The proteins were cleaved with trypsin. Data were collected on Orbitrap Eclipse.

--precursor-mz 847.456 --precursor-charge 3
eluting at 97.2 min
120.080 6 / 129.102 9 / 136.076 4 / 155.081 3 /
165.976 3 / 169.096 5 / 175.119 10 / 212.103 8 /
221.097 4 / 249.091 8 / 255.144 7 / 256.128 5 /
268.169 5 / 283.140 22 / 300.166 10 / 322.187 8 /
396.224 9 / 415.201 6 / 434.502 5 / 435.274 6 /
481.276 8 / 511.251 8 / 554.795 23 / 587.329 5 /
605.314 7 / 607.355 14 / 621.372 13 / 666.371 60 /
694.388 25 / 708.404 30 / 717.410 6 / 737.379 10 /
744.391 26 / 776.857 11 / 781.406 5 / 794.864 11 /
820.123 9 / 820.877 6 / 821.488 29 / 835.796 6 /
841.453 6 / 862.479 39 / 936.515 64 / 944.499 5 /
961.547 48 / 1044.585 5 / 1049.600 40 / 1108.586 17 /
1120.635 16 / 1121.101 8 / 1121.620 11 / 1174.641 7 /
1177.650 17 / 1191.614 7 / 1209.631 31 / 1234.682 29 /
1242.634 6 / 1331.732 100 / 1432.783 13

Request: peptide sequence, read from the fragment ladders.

For the precursor at m/z 847.456 in charge state 3+, the neutral mass is 2539.346 Da.

Reading the y ions from the C-terminus, with water plus a proton (19.018) as the start:
y1 175.119: +156.101 = R
y2 322.187: +147.068 = F
y3 435.274: +113.087 = L/I
y(n) 621.372: +186.098 = possibly W, or S + V
y(n) 708.404: +87.032 = S
y(n) 821.488: +113.084 = L/I
y(n) 936.515: +115.027 = D
y(n) 1049.600: +113.085 = L/I
y(n) 1120.635: +71.035 = A
y(n) 1177.650: +57.015 = G
y(n) 1234.682: +57.032 = G
y(n) 1331.732: +97.050 = P
y(n) 1432.783: +101.051 = T
Between the last y ion and the whole peptide (MH+): 1107.57 = a gap (residues unknown)

Stepping through the b ions from the N-terminus, beginning from a proton (1.007):
b(n) 300.166: +299.159 = possibly L/I + W
b(n) 607.355: +307.189 = a gap (residues unknown)
b(n) 694.388: +87.033 = S
b(n) 862.479: +168.091 = possibly A + P
b(n) 961.547: +99.068 = V
b(n) 1108.586: +147.039 = M(+15.99)
b(n) 1209.631: +101.045 = T

So far the sequence reads <gap 299.159><gap 307.189>S<gap 168.091>VM[Oxidation]TPGGALDLS<gap 186.098>LFR, with masses in place of the unread parts. L stands for leucine or isoleucine, which have the same mass.

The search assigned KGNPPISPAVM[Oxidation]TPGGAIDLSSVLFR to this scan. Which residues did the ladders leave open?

KGN weighs 299.159, for the gap of 299.159.
PPI weighs 307.190, for the gap of 307.189.
PA weighs 168.090, for the gap of 168.091.
SV weighs 186.100, for the gap of 186.098.
Peptide mass: 2539.347 Da (calculated).

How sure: 99%
Marked peaks:
- 120.080: immonium F
- 155.081: internal PG
- 169.096: b2-NH3
- 175.119: y1
- 212.103: internal NP
- 221.097: internal M[Oxidation]T-CO
- 249.091: internal M[Oxidation]T
- 256.128: internal SPA
- 283.140: b3-NH3
- 300.166: b3
- 322.187: y2
- 396.224: b8++
- 415.201: internal PAVM[Oxidation]
- 435.274: y3
- 481.276: b10++
- 511.251: internal PGGAID
- 554.795: b11++
- 605.314: b12++
- 607.355: b6
- 621.372: y5
- 666.371: y13++
- 694.388: b7
- 708.404: y6
- 737.379: b16-H2O++
- 781.406: y15-H2O++
- 821.488: y7
- 841.453: precursor-H2O+++
- 862.479: b9
- 936.515: y8
- 961.547: b10
- 1044.585: b11-CH4SO
- 1049.600: y9
- 1108.586: b11
- 1120.635: y10
- 1121.101: y22++
- 1177.650: y11
- 1191.614: b12-H2O
- 1209.631: b12
- 1234.682: y12
- 1331.732: y13
- 1432.783: y14